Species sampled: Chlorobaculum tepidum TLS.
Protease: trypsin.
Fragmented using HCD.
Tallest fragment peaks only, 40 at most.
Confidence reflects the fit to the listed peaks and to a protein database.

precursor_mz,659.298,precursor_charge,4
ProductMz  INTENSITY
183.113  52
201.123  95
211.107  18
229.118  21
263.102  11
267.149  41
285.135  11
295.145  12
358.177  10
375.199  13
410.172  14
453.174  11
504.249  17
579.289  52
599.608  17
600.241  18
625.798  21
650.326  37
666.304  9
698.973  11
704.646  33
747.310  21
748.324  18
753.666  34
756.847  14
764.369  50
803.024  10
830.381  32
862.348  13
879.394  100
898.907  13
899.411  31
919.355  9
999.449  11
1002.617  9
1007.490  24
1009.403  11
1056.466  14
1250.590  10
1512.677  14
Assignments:
* 375.199 = y3 +AER
* 579.289 = y5 +GF
* 650.326 = y6 +A
* 764.369 = y7 +N
* 879.394 = y8 +D
* 1007.490 = y9 +K
* 504.249 = y9^2
* 1250.590 = y11 +GW
* 625.798 = y11^2
* 1512.677 = y13 +FD
* 756.847 = y13^2
* 830.381 = y14^2 +F
* 898.907 = y15^2 +H
* 599.608 = y15^3
* 666.304 = y17^3 +AE
* 1056.466 = y18^2 +D
* 704.646 = y18^3
* 753.666 = y19^3 +F
* 229.118 = b2 +EV
* 211.107 = b2-18
* 358.177 = b3-18
* 201.123 = a2
* 263.102 = internal FD
* 267.149 = internal FF-28
* 285.135 = internal HF
* 295.145 = internal FF
* 410.172 = internal FFD
* 453.174 = internal DAEH
Interpretation: EVFFDAEHFFDGWKDNAGFAER
Match probability: 99%
Also possible: none close
Modified residues: none
Chemical formula: C123H160N30O36
Calculated monoisotopic mass: 2633.1612 Da
Intensity explained: 78%
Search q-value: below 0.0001
Protein match: Citramalate synthase (leuA-1, Q8KES0)
Protein positions: 138-159
Species: Chlorobaculum tepidum
Observed mass: 2633.163 Da
Order taken from the database: E1-V2, A6-E7, F10-D11, G12-W13, G18-F19, A20-R22